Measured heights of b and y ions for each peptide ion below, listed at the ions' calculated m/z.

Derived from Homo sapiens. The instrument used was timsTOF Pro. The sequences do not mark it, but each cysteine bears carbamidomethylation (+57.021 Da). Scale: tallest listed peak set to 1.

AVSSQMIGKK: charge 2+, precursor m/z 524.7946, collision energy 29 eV
[345.1768, 1.00] "b4",[878.4764, 0.96] "y8"
[704.4124, 0.59] "y6",[332.2292, 0.47] "y3"
[576.3538, 0.46] "y5",[445.3133, 0.35] "y4"
[791.4444, 0.34] "y7",[977.5448, 0.32] "y9"
[604.2759, 0.21] "b6"

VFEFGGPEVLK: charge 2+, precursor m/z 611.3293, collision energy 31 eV
[247.1441, 1.00] "b2",[846.4720, 0.79] "y8"
[359.2653, 0.75] "y3",[699.4036, 0.65] "y7"
[585.3607, 0.59] "y5",[488.3079, 0.52] "y4"
[376.1867, 0.46] "b3",[1122.5830, 0.40] "y10"
[580.2766, 0.38] "b5",[975.5146, 0.21] "y9"
[642.3821, 0.13] "y6"

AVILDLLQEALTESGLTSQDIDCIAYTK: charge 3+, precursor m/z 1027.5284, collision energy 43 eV
[512.3079, 1.00] "b5",[397.2809, 0.91] "b4"
[995.5771, 0.86] "b9",[411.2238, 0.76] "y3"
[1066.6143, 0.76] "b10",[1007.9855, 0.74] "y18 2+"
[657.3057, 0.67] "y11 2+",[248.1605, 0.58] "y2"
[1043.5040, 0.53] "y19 2+",[1172.0547, 0.53] "y21 2+"
[1179.6984, 0.51] "b11",[983.4866, 0.47] "y8"
[755.3756, 0.45] "y6",[1280.7460, 0.38] "b12"
[284.1969, 0.32] "b3",[1226.5721, 0.29] "y10"
[1313.6042, 0.29] "y11",[1098.5135, 0.28] "y9"
[1496.8207, 0.26] "b14",[1228.5967, 0.23] "y22 2+"
[625.3920, 0.15] "b6",[738.4760, 0.13] "b7"
[870.4026, 0.13] "y7",[1414.6519, 0.13] "y12"
[482.2609, 0.12] "y4",[595.3450, 0.12] "y5"

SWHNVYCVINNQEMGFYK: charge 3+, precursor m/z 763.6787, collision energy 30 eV
[580.2713, 1.00] "b9 2+",[310.1761, 0.96] "y2"
[474.1951, 0.77] "b7 2+",[787.3522, 0.68] "b6"
[774.3491, 0.65] "y6",[1046.4513, 0.65] "b8"
[523.7292, 0.64] "b8 2+",[411.1775, 0.62] "b3"
[1159.5353, 0.62] "b9",[508.7289, 0.59] "y8 2+"
[565.7504, 0.58] "y9 2+",[822.8648, 0.55] "b13 2+"
[758.3435, 0.49] "b12 2+",[637.2928, 0.48] "b10 2+"
[694.3142, 0.45] "b11 2+",[622.2924, 0.43] "y10 2+"
[1016.4506, 0.42] "y8",[1130.4935, 0.42] "y9"
[645.3065, 0.36] "y5",[525.2205, 0.35] "b4"
[514.2660, 0.29] "y4",[624.2889, 0.25] "b5"
[1342.6460, 0.25] "y11",[888.3851, 0.20] "b14 2+"
[947.3829, 0.18] "b7",[1243.5776, 0.17] "y10"
[457.2445, 0.16] "y3",[902.4077, 0.10] "y7"
[1273.5782, 0.09] "b10"